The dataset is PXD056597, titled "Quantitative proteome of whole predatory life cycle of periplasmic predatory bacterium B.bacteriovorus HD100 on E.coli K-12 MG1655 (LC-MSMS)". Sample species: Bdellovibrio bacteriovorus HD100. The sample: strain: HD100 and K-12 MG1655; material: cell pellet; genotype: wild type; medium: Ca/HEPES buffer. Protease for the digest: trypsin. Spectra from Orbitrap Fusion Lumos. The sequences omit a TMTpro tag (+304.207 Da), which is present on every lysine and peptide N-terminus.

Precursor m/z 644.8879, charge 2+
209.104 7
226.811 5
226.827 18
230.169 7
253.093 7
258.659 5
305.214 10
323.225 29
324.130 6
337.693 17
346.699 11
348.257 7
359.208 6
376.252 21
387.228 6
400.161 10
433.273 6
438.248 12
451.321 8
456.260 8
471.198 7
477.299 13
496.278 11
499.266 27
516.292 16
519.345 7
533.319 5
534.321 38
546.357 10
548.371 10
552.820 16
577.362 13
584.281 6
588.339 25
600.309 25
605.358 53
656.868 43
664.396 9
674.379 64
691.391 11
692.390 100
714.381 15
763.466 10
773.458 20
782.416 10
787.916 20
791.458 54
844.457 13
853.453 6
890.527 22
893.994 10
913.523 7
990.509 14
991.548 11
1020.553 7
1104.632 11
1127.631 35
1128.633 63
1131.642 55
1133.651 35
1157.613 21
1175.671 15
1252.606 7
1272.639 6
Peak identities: 516.292 (y4); 913.523 (y8); 376.252 (b1 +A); 433.273 (b2 +G); 546.357 (b3 +L); 499.266 (y4-NH3); 348.257 (a1); 305.214 (tag ion)
Leading candidate: AGLLNPPFR
Confidence: 90%
Modifications: only the fixed ones
Formula: C54[13C]7H98N14[15N]2O14
Calculated monoisotopic mass: 1287.7624 Da
Precursor mass error: -0.9 ppm
Protein: Holliday junction branch migration complex subunit RuvB (ruvB, P61529)
Residues: 161-169
Organism: Bdellovibrio bacteriovorus